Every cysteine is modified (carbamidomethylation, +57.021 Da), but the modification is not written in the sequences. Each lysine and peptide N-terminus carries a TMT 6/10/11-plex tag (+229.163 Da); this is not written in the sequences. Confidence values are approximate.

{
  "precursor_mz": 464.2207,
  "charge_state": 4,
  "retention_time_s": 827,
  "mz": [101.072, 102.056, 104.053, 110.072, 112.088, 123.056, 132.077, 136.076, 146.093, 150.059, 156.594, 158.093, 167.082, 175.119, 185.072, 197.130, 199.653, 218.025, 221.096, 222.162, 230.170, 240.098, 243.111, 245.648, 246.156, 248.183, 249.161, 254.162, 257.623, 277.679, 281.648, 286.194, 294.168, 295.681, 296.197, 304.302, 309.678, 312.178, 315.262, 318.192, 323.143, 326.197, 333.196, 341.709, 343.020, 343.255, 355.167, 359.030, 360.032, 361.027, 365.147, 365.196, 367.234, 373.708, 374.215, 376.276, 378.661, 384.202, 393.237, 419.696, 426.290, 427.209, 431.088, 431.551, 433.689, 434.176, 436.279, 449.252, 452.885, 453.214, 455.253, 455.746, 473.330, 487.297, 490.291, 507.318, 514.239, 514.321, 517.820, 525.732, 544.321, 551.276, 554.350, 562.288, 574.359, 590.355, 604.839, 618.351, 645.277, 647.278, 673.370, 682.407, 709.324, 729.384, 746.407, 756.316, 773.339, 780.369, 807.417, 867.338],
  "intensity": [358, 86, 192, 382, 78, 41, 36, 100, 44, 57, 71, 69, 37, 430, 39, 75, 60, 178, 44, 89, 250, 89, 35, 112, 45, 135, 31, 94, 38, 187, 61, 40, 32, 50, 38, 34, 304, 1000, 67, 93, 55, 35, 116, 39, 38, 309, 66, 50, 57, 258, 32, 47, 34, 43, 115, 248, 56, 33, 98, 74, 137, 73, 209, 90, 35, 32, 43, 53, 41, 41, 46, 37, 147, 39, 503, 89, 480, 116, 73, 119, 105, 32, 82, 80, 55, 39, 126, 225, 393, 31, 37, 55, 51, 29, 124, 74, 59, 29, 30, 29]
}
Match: SHCHSPDMEGLQAR 90%
Calculated mass: 1852.8511 Da
Error: +1.4 ppm
Backbone bonds with an ion: 8 of 13
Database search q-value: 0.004
Precursor neutral mass: 1852.854 Da
Assignments:
- immonium Q, 101.072
- immonium E, 102.056
- immonium M, 104.053
- immonium H, 110.072
- immonium R-NH3, 112.088
- y(1)-NH3+, 158.093
- y(1)+, 175.119
- whole tag, 230.170
- y(2)+, 246.156
- y(3)+, 374.215
- b(5)++, 419.696
- y(4)+, 487.297
- b(7)++, 525.732
- y(5)+, 544.321
- y(6)+, 673.370
Likely interfering peptide: IM[+15.9949]QQMSDHR (3+, m/z 464.23): y(2)+ 312.178, b(2)+ 490.291, y(4)+ 514.239, b(3)+ 618.351, y(5)+ 645.277, b(4)+ 746.407, y(6)+ 773.339

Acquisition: Derived from Rattus norvegicus. The sample: material: adenohypophysis; multiplexed conditions: negative control and GnRH (gonadorelin) treated. Proteins were subjected to digestion with trypsin. Instrument used: Q Exactive HF. Fragmentation used: HCD.